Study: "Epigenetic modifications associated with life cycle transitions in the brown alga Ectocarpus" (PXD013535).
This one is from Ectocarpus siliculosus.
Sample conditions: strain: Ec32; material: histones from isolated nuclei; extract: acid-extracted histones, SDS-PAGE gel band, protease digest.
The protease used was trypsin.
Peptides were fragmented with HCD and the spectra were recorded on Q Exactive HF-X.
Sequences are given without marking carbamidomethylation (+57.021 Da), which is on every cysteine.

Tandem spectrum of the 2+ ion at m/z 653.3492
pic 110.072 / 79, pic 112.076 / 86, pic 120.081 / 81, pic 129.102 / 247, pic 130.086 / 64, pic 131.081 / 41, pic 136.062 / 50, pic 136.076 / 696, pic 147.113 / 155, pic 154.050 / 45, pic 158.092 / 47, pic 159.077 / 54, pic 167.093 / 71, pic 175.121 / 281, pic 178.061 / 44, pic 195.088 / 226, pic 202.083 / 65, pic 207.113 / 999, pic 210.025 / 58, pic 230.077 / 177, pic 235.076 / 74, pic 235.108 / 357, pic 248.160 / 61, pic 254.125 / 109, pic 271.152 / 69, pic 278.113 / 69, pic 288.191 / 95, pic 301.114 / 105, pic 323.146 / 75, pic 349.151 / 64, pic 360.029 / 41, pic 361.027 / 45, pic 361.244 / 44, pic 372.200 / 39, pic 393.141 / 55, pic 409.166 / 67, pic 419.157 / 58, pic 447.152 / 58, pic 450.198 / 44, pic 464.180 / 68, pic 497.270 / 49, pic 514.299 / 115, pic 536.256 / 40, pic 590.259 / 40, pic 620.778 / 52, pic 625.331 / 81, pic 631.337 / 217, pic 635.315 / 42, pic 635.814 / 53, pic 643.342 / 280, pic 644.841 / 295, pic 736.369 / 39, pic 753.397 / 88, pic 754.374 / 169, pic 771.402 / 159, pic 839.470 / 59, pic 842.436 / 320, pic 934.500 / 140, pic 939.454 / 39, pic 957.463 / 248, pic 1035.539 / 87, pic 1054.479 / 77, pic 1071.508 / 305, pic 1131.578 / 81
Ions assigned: y1 +R 175.121, y8 934.500, y9 +T 1035.539, b2 +NR 271.152, b3 +T 372.200, b8 839.470, b10 +YQ(deam) 1131.578, y1-NH3 158.092, y3-NH3 450.198, b2-NH3 254.125, prec-NH3(2+) 644.841, Imm-Y 136.076
Putative IDs:
1. NRTPLGTVYQ(deam)R, 55%
Precursor neutral mass: 1304.684 Da